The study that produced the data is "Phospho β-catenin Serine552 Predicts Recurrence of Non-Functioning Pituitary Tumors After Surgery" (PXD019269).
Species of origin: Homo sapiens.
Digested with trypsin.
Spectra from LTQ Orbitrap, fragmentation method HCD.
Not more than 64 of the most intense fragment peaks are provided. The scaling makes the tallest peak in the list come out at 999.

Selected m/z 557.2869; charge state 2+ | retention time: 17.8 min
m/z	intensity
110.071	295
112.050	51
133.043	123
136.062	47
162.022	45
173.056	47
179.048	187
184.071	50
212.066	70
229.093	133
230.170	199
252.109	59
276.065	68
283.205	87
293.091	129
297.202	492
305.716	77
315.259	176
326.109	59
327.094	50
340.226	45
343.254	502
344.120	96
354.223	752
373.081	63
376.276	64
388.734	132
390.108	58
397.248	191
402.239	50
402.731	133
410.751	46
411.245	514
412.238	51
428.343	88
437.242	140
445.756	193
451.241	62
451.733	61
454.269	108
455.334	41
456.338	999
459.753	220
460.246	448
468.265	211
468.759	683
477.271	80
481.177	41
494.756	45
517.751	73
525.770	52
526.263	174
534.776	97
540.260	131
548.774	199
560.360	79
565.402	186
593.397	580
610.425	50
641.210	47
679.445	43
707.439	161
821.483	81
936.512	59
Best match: (tmt)-IIHNNNC(cam) (98%)
Molecular formula: C43[13C]4H77N14[15N]O14S; Theoretical neutral mass: 1112.5600 Da; Bond coverage: 6 of 6; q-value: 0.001; From protein: Prolactin (PRL, P01236); Position in protein: 221-227; Protein's organism: Homo sapiens; Observed mass: 1112.559 Da; Order not fixed by the main ion series: none
Fragment annotation: 179.05 y1, 293.09 y2, 343.25 b1, 456.34 b2, 593.40 b3, 707.44 b4, 354.22 b4++, 821.48 b5, 411.25 b5++, 468.27 b6++, 276.07 y2-NH3, 390.11 y3-NH3, 641.21 y5-NH3, 402.24 b5-H2O++, 402.73 b5-NH3++, 459.75 b6-NH3++, 315.26 a1, 428.34 a2, 565.40 a3, 679.45 a4, 548.77 p-NH3++, 229.09 int NN, 252.11 int HN, 110.07 immonium H, 133.04 immonium C(cam), 230.17 cleaved tag